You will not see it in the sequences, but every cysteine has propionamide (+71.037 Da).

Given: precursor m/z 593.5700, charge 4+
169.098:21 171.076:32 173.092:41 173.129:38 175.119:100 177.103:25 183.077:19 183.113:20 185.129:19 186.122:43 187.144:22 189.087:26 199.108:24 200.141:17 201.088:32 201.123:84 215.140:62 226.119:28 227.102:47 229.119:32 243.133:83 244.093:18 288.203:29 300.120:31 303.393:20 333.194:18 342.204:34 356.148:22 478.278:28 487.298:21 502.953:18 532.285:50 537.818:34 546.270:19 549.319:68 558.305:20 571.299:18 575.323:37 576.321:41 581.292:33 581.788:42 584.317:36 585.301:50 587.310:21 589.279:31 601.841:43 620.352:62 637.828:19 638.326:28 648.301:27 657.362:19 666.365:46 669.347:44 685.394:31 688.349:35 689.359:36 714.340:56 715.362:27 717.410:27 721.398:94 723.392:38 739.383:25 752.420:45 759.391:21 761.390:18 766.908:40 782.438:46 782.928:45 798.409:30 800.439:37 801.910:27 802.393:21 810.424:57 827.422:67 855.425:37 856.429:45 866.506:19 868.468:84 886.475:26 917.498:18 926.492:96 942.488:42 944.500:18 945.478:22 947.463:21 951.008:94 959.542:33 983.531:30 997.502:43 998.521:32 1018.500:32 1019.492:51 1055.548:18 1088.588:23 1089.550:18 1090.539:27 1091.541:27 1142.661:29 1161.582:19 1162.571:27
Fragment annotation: 175.119: y1+, 926.492: b9+, 951.008: y16++, 201.123: a2+, 810.424: y13++, 585.301: b11++, 666.365: y10++, 752.420: b7+, 601.841: y9++, 942.488: y16-NH3++, 766.908: y12++, 723.392: y11++, 537.818: y8++, 229.119: b2+, 801.910: y13-NH3++, 657.362: y10-H2O++, 944.500: y7-NH3+
Proposed peptide: VENKPALSSNEQLCFLVRPR, probability 0.90
Elemental formula: C103H171N31O31S
Calculated mass: 2370.2478 Da
Precursor mass error: +1.3 ppm
Share of listed intensity explained: 24%
Backbone bonds with an ion: 9 of 19
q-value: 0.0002
Taxon: Homo sapiens
Precursor neutral mass: 2370.251 Da
Order not fixed by the main ion series: V1-E2, N3-K4, P5-L7, L13-P19

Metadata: In terms of species, the sample is from Homo sapiens. Sample details: material: anti-Flag immunoprecipitate from whole-cell lysate; extract: Flag affinity pull-down, SDS-PAGE gel bands. Enzyme used for proteolysis: trypsin. Acquisition details: instrument Q Exactive HF, fragmentation HCD.